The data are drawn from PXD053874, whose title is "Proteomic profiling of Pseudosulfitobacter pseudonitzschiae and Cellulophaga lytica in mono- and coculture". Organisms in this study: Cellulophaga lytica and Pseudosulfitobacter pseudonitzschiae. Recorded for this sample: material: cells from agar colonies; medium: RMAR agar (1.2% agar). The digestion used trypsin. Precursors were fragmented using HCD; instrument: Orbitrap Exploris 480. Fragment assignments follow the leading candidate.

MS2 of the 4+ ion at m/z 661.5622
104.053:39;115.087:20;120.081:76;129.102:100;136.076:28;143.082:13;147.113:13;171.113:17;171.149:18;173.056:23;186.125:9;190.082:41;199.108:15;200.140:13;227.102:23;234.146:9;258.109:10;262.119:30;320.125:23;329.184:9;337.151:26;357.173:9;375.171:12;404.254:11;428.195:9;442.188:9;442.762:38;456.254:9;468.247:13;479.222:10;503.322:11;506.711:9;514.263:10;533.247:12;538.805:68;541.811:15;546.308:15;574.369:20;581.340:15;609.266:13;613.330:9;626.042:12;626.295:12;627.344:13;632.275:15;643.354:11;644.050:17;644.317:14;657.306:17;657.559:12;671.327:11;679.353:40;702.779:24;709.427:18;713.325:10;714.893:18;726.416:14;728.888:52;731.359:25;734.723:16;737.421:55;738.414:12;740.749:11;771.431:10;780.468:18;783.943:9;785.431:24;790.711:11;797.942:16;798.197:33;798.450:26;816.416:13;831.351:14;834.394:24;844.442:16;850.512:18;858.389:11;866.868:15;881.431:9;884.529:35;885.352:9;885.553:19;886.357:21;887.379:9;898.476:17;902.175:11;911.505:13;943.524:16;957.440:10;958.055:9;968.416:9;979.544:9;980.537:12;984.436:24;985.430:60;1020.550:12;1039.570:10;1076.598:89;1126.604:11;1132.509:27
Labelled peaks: 147.113 -> y1, 234.146 -> y2, 468.247 -> y4, 581.340 -> y5, 709.427 -> y6, 780.468 -> y7, 911.505 -> y8, 456.254 -> y8(2+), 1039.570 -> y10, 1126.604 -> y11, 816.416 -> y15(2+), 671.327 -> y18(3+), 790.711 -> y21(3+), 834.394 -> y22(3+), 626.042 -> y22(4+), 143.082 -> b2, 632.275 -> b6, 442.188 -> b8(2+), 506.711 -> b9(2+), 702.779 -> b12(2+), 831.351 -> b15(2+), 866.868 -> b16(2+), 129.102 -> y1-H2O, 115.087 -> a2, 657.306 -> parent-NH3(4+), 104.053 -> Imm-M, 136.076 -> Imm-Y, 626.295 -> y22(4+)+i, 657.559 -> parent-NH3(4+)+i
Interpretation: AAMDKDNHENYDLSGAMAKLYASK (99%)
Formula: C112H175N31O39S2 | Precursor mass error: +3.5 ppm | Matched intensity: 26% | Organism: Cellulophaga lytica | Precursor neutral mass: 2642.220 Da | Order not fixed by the main ion series: D4-D6, N7-H8, N10-D12, Y21-A22